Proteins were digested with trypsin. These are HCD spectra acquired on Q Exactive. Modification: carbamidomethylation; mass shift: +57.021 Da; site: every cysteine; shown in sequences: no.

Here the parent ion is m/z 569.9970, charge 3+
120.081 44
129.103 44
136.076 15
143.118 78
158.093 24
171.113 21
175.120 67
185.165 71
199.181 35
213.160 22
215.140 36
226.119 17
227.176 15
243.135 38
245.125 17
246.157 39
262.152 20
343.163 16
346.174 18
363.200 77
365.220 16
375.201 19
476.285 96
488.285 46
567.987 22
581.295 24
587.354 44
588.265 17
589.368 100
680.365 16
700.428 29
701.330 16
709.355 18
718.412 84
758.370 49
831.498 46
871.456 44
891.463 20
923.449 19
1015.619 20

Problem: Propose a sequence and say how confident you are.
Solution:
- LLSEHELSVLVLEAR: very high

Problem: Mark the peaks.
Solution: y1 175.12 | y4 488.29 | y5 587.35 | y2 246.16 | a2 199.18 | y1-NH3 158.09 | b8-H2O 891.46 | y3 375.20 | b6 709.36 | b6-H2O++ 346.17 | b2 227.18

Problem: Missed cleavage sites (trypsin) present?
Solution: Zero.

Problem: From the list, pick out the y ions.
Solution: y1, y2, y3, y4 and y5.

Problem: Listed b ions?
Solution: b2 and b6.